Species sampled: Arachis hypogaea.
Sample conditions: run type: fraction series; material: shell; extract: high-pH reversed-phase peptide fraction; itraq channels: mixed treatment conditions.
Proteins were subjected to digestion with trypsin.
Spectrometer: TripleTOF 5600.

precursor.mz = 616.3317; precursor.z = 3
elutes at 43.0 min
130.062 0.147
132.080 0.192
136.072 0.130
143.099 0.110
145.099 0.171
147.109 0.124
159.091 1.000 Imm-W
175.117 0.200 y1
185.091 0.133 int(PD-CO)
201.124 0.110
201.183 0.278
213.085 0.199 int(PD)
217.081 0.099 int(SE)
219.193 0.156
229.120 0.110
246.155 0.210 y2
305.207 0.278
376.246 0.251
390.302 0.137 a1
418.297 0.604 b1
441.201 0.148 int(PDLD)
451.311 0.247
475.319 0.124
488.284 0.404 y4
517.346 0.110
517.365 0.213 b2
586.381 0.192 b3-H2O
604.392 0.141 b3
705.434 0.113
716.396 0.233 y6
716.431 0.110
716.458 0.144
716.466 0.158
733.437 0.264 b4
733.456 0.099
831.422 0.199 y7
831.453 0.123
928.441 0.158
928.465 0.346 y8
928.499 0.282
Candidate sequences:
* [+304.2054]-IVSEWPDLDLEAR, 0.99
Modified residues: an iTRAQ 8-plex tag on the N-terminus; Theoretical neutral mass: 1845.9779 Da; Precursor error: -2.5 ppm; Matched intensity: 56%; Bond coverage: 10 of 12; Neutral mass: 1845.973 Da; Order taken from the database: L8-D9, L10-E11